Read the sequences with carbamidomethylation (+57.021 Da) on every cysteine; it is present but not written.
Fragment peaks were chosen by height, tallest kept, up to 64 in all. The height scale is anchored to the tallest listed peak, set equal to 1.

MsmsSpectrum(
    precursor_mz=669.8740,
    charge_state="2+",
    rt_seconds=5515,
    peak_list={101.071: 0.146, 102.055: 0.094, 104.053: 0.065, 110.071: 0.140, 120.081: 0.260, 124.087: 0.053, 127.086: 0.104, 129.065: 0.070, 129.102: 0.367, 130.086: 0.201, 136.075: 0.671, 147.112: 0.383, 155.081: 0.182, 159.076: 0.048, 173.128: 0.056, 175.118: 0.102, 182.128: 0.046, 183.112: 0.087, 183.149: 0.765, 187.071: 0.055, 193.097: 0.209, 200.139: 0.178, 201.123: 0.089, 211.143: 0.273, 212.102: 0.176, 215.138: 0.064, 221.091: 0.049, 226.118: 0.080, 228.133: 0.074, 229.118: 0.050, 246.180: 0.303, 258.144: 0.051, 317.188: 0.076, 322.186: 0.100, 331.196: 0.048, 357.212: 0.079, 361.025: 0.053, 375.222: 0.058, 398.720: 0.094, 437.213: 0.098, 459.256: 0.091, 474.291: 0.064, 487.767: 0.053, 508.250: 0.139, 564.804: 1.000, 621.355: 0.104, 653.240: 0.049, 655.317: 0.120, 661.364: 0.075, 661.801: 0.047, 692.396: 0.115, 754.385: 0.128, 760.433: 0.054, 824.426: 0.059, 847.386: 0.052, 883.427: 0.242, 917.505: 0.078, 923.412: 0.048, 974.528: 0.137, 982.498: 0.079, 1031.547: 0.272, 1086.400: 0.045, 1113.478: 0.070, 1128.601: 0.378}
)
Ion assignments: y1+ = 147.112; y2+ = 246.180; y3+ = 375.222; y4+ = 474.291; y5+ = 621.355; y6+ = 692.396; y8+ = 917.505; y8++ = 459.256; y9+ = 974.528; y9++ = 487.767; y10+ = 1031.547; y11+ = 1128.601; y11++ = 564.804; b2+ = 211.143; y1-H2O+ = 129.102; y1-NH3+ = 130.086; y3-H2O+ = 357.212; a2+ = 183.149; precursor-NH3++ = 661.364; internal PG-CO = 127.086; internal PG = 155.081; internal VE-CO = 201.123; internal PGG = 212.102; internal PQ = 226.118; internal VE = 229.118; internal PGGPQ = 437.213; internal PGGPQA = 508.250; immonium Q = 101.071; immonium E = 102.055; immonium F = 120.081
ID: PLPGGPQAFVEVK
Match confidence: 99%
Mods: none
Formula: C63H99N15O17
Bonds covered: 10 of 12
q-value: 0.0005
Species: Sparus aurata
Measured neutral mass: 1337.733 Da
Order not shown by the fragments: P1-L2, P6-Q7

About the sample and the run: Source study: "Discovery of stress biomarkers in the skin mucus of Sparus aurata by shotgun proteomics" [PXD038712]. The analysed material came from Sparus aurata. Recorded for this sample: material: skin mucus; treatment: hypoxia. Protein cleavage by trypsin. MS/MS acquired on Q Exactive.